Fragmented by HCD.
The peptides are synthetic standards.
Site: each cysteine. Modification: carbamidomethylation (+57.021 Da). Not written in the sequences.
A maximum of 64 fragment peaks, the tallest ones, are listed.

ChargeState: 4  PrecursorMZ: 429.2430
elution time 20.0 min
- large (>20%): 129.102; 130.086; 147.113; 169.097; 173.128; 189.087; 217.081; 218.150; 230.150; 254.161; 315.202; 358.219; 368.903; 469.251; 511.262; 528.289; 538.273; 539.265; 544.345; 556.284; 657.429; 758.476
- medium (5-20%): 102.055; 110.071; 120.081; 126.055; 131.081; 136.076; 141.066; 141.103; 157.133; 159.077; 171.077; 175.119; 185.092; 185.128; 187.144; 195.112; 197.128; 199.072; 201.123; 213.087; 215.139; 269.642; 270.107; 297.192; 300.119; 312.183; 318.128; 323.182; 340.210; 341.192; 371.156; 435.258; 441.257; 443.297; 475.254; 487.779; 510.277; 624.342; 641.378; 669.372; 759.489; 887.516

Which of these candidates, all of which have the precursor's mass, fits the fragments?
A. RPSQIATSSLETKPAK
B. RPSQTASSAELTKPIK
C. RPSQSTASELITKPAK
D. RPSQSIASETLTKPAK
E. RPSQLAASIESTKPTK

D fits best.

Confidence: high
Fragment ions: 102.055 imm. E; 129.102 y1-H2O; 130.086 y1-NH3; 131.081 int(AS-CO); 141.066 int(AS-H2O); 141.103 int(PA-CO); 147.113 y1; 157.133 int(IA-CO); 159.077 int(AS); 169.097 int(PA); 185.092 int(PS); 185.128 int(IA); 187.144 int(TL-CO); 189.087 int(SE-CO); 197.128 int(TL-H2O); 199.072 int(SE-H2O); 201.123 y2-NH3; 215.139 int(TL); 217.081 int(SE); 218.150 y2; 230.150 int(TK); 254.161 b2; 269.642 b5-H2O++; 297.192 y3-H2O; 300.119 int(SET-H2O); 315.202 y3; 318.128 int(SET); 323.182 b3-H2O; 341.192 b3; 435.258 y8-H2O++; 441.257 a4; 443.297 y4; 469.251 b4; 487.779 y9++; 528.289 a5; 538.273 b5-H2O; 544.345 y5; 556.284 b5; 657.429 y6; 669.372 b6; 758.476 y7; 887.516 y8